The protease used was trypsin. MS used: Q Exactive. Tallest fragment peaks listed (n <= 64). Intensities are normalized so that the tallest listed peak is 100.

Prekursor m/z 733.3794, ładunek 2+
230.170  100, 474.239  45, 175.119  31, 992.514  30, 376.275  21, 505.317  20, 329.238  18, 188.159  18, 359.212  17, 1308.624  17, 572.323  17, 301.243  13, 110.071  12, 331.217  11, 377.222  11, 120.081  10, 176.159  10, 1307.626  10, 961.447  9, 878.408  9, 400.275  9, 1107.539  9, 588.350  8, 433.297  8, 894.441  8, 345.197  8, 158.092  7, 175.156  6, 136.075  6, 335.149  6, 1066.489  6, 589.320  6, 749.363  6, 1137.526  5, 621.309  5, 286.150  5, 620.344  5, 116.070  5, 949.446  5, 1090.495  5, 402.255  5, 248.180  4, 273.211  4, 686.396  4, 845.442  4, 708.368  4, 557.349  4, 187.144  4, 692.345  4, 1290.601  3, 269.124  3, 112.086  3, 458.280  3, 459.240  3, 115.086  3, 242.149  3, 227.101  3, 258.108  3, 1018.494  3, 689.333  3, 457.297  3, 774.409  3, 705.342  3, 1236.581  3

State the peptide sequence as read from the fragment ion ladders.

The precursor, m/z 733.3794 with charge state 2+, has neutral mass 1464.744 Da.

y series, reading in from the C-terminus, initial value water plus a proton (19.018):
y1 175.119: +156.101 = R
y? 588.350: +413.231 = an unread stretch
y? 774.409: +186.059 = a gap that fits A + D, or E + G (order open)
y? 845.442: +71.033 = A
y? 992.514: +147.072 = F
y? 1107.539: +115.025 = a gap consistent with D
Interval from the last y ion to the full peptide (MH+): 358.21 = E with the terminal +229.16

b series read N-terminus first; origin at a proton (1.007):
b1 359.212: +358.205 = E with the terminal +229.16
b2 474.239: +115.027 = a gap consistent with D
b3 621.309: +147.070 = F
b4 692.345: +71.036 = A
b5 749.363: +57.018 = G
b6 878.408: +129.045 = E
b7 949.446: +71.038 = A

Joining the ladders at b 949.446 and y 175.119: 342.19 = a gap that fits R + W (order open)

What the steps support is [TMT6plex]-E<gap 115.027>FAGEA<gap 342.19>R; they leave the rest open.

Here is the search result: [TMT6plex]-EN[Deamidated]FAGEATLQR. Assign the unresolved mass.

The gap of 115.027 is N[Deamidated], calculated 115.027.
The gap of 342.19 is TLQ, calculated 342.190.
The peptide's calculated mass is 1464.741 Da.

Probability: 0.99
Fragment matches: 112.09 = Imm-R-NH3 | 120.08 = Imm-F | 158.09 = y1-NH3 | 175.12 = y1 | 230.17 = whole tag | 258.11 = internal-AGE | 286.15 = y2-NH3 | 331.22 = a1 | 359.21 = b1 | 474.24 = b2 | 588.35 = y5 | 621.31 = b3 | 692.35 = b4 | 749.36 = b5 | 774.41 = y7 | 845.44 = y8 | 878.41 = b6 | 949.45 = b7 | 992.51 = y9 | 1107.54 = y10